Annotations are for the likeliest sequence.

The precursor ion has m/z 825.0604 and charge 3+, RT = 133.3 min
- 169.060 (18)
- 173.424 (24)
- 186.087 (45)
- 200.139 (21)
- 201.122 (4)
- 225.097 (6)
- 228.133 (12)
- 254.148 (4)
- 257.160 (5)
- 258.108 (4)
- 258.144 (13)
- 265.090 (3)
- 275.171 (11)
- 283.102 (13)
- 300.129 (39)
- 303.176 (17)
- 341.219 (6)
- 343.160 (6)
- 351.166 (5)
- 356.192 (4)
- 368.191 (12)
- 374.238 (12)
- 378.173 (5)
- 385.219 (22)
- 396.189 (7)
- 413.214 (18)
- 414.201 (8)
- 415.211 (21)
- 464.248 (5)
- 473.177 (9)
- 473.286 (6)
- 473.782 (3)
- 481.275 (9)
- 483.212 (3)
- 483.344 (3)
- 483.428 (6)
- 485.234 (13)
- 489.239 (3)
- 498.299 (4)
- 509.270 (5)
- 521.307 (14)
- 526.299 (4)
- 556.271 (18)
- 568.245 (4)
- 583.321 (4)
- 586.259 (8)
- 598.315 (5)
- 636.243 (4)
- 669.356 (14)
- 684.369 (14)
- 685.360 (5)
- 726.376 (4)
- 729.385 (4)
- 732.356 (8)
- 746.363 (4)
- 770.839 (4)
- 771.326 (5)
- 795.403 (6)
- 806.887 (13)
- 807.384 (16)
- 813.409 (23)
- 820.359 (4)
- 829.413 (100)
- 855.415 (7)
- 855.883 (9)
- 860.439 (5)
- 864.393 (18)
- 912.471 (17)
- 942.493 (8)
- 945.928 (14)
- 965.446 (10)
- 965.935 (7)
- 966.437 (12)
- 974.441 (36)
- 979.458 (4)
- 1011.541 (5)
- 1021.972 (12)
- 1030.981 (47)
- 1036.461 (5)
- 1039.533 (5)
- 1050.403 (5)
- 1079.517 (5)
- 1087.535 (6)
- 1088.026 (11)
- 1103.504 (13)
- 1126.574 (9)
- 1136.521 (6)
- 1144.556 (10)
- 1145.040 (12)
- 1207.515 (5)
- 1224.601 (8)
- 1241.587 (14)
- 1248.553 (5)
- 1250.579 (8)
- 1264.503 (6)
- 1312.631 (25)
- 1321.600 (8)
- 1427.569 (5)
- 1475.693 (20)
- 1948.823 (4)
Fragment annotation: 275.17 -> y2 +QK; 374.24 -> y3 +V; 521.31 -> y4 +F; 684.37 -> y5 +Y; 813.41 -> y6 +E; 912.47 -> y7 +V; 1011.54 -> y8 +V; 1126.57 -> y9 +D; 1241.59 -> y10 +D; 1312.63 -> y11 +A; 1475.69 -> y12 +Y; 806.89 -> y13^2 +H; 864.39 -> y14^2 +N(deam); 945.93 -> y15^2 +Y; 974.44 -> y16^2 +G; 1030.98 -> y17^2 +L; 1087.54 -> y18^2 +I; 1144.56 -> y19^2 +N; 186.09 -> b2 +GQ; 300.13 -> b3 +N; 413.21 -> b4 +I; 526.30 -> b5 +L; 583.32 -> b6 +G; 257.16 -> y2-H2O; 258.14 -> y2-NH3; 795.40 -> y6-H2O; 855.88 -> y14-NH3^2; 965.45 -> y16-H2O^2; 965.94 -> y16-NH3^2; 1021.97 -> y17-H2O^2; 169.06 -> b2-NH3; 283.10 -> b3-NH3; 396.19 -> b4-NH3; 509.27 -> b5-NH3; 385.22 -> a4; 498.30 -> a5; 200.14 -> int NI-CO; 228.13 -> int NI; 341.22 -> int NIL; 356.19 -> int QNI; 473.18 -> int GYN(deam)H; 807.38 -> y13^2+i; 966.44 -> y16-NH3^2+i
Rank 1: GQNILGYN(deam)HYADDVVEYFVQK, 98%
PTMs: deamidation on N8; Elemental formula: C113H161N27O36; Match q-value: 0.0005; Order not shown by the fragments: G1-Q2, Q20-K21

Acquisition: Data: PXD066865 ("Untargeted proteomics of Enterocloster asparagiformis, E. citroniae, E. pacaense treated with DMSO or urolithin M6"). Recorded for this sample: material: cell lysate; treatment: vehicle (DMSO); time: 4 h. Protease: trypsin. Which instrument? Orbitrap Fusion.